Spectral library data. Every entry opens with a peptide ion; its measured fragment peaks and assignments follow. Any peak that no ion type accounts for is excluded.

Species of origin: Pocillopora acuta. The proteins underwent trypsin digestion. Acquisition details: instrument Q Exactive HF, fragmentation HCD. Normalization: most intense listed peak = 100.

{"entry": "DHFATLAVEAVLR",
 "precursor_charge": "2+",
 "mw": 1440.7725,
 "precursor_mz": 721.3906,
 "mz": [102.055,110.072,120.081,175.119,225.098,235.081,253.093,300.155,400.161,471.201,554.235,757.463,971.590,1042.626,1189.697],
 "rel": [32,72,100,42,15,8,99,7,43,11,7,25,30,50,45],
 "ann": ["immonium E","immonium H","immonium F","y1","a2","b2-H2O","b2","internal AVE","b3","b4","b5-H2O","y7","y9","y10","y11"]}
ID confidence: 0.99

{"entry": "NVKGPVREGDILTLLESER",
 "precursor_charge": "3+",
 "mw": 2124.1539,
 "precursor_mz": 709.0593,
 "mz": [169.134,175.119,186.124,187.145,197.129,199.180,201.123,214.118,215.139,227.177,228.172,229.120,243.135,391.194,399.235,518.264,520.236,526.778,583.321,583.826,633.319,638.021,638.356,639.865,640.361,681.374,690.387,703.056,703.383,746.405,829.445,847.452,855.465,863.969,883.469,883.975,892.480,947.520,948.024,956.530,960.534,1052.541,1073.622,1165.627,1245.670],
 "rel": [2,10,53,5,3,5,4,12,7,3,3,3,4,10,5,4,15,13,5,5,26,11,15,3,4,5,5,3,10,17,3,33,2,21,5,6,100,5,7,80,11,5,14,4,2],
 "ann": ["internal PV-CO","y1","a2","internal LT-CO","internal PV","internal IL-CO","internal DI-CO","b2","internal LT","internal IL","internal VK","internal DI","internal LE","y3","b4","b10-NH3^2","y4","b10^2","b11^2","b11^2 isotope","y5","y17^3","y17^3 isotope","b12^2","b12^2 isotope","b13-H2O^2","b13^2","prec-H2O^3","prec-NH3^3","y6","y7-H2O","y7","y15-NH3^2","y15^2","y16-H2O^2","y16-NH3^2","y16^2","y17-H2O^2","y17-NH3^2","y17^2","y8","b10","y9","b11","y11"]}
ID confidence: 0.99